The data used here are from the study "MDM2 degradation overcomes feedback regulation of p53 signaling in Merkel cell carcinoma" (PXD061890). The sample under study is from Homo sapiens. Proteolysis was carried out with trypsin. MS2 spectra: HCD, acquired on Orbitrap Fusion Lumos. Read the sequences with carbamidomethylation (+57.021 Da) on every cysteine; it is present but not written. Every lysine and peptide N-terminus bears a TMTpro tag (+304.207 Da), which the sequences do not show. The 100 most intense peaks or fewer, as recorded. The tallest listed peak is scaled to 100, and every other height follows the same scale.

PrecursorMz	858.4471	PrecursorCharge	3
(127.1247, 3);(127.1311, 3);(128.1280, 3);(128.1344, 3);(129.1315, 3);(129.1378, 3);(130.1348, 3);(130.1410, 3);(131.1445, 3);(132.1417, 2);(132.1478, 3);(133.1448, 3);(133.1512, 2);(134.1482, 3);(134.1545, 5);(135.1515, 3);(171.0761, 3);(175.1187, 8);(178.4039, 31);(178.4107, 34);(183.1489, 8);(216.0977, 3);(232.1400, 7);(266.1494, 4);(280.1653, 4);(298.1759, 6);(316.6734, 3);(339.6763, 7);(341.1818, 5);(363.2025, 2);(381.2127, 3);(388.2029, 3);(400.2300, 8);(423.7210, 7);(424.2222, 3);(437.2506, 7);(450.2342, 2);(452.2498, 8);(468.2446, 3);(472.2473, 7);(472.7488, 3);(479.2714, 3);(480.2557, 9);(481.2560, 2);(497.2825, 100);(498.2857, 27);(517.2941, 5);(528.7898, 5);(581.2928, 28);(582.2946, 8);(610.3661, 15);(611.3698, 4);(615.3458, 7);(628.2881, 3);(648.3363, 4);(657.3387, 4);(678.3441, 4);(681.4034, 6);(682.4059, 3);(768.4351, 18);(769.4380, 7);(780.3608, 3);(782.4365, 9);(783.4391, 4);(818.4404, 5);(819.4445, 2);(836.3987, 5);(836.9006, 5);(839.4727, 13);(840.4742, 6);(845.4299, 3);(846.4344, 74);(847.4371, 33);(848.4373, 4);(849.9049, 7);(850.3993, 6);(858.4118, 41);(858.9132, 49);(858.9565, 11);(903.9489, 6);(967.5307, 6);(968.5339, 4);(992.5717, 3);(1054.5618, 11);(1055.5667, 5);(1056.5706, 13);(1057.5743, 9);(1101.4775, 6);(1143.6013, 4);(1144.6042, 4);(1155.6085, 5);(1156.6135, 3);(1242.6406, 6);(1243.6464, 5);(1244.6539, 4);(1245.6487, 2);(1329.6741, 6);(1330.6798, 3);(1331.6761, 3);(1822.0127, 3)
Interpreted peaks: y1 +R = 175.12, y2 +G = 232.14, y4 +PA = 400.23, y5 +P = 497.28, y6 +L = 610.37, y7 +A = 681.40, y8 +S = 768.44, y9 +A = 839.47, y10 +Q = 967.53, y11 +S = 1054.56, y12 +T = 1155.61, y13 +S = 1242.64, y14 +S = 1329.67, b1 +M[Oxidation] = 452.25, b2 +E = 581.29, b3 +P = 678.34, b5 +PA = 846.43, b7 +PL = 1056.57, b8 +S = 1143.60, b10 +TS = 1331.68, y5-NH3 = 480.26, b2-CH4SO = 517.29, b5-CH4SO = 782.44, b7-CH4SO = 992.57, a5 = 818.44, SQ internal = 216.10, PPA internal = 266.15, PLS-H2O internal = 280.17, PLS internal = 298.18, PPAP internal = 363.20, reporter ion = 127.12, reporter ion = 127.13, reporter ion = 128.13, reporter ion = 128.13, reporter ion = 129.13, reporter ion = 129.14, reporter ion = 130.13, reporter ion = 130.14, reporter ion = 131.14, reporter ion = 132.14, reporter ion = 132.15, reporter ion = 133.14, reporter ion = 133.15, reporter ion = 134.15, reporter ion = 134.15, reporter ion = 135.15, y5-NH3 M+1 = 481.26, y5 M+1 = 498.29, b2 M+1 = 582.29, y6 M+1 = 611.37, y7 M+1 = 682.41, y8 M+1 = 769.44, b5-CH4SO M+1 = 783.44, a5 M+1 = 819.44, y9 M+1 = 840.47, b5 M+1 = 847.44, b5 M+2 = 848.44, y10 M+1 = 968.53, y11 M+1 = 1055.57, b7 M+1 = 1057.57, b8 M+1 = 1144.60, y12 M+1 = 1156.61, y13 M+1 = 1243.65, y13 M+2 = 1244.65, y13 M+3 = 1245.65, y14 M+1 = 1330.68
Proposed peptide: M[Oxidation]EPPAPLSTSSTSQASALPPAGR
ID confidence: near certain, 99%
Also possible: none found
Modifications: oxidation on M1; Elemental formula: C103[13C]7H182N28[15N]2O38S; Share of listed intensity explained: 66%; Cleavages seen: 19 of 22; Taxon: Homo sapiens; Order not fixed by the main ion series: P4-A5, P6-L7, P20-A21